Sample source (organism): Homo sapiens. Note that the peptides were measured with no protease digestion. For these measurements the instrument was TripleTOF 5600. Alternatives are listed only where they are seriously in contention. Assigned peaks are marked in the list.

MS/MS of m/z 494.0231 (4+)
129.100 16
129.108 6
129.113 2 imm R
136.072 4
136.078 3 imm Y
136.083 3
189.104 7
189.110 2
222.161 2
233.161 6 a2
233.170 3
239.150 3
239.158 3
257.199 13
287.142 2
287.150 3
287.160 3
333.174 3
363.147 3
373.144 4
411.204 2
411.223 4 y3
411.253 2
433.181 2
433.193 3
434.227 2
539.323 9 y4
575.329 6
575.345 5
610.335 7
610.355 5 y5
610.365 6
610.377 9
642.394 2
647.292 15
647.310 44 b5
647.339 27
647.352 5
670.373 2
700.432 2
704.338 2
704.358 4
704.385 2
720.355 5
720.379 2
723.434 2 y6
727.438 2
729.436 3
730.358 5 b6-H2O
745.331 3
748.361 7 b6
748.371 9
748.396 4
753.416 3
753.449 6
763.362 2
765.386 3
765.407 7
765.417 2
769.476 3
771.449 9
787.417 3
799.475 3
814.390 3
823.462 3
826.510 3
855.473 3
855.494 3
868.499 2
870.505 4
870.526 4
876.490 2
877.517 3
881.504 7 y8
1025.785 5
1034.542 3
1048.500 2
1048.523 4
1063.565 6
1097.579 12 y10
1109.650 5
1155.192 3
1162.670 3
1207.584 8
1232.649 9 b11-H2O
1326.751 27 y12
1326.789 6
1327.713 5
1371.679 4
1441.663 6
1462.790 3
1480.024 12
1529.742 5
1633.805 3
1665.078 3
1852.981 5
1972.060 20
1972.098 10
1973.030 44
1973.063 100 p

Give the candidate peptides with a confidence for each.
{"LFRDDTKCLASIAKKTY": 0.99}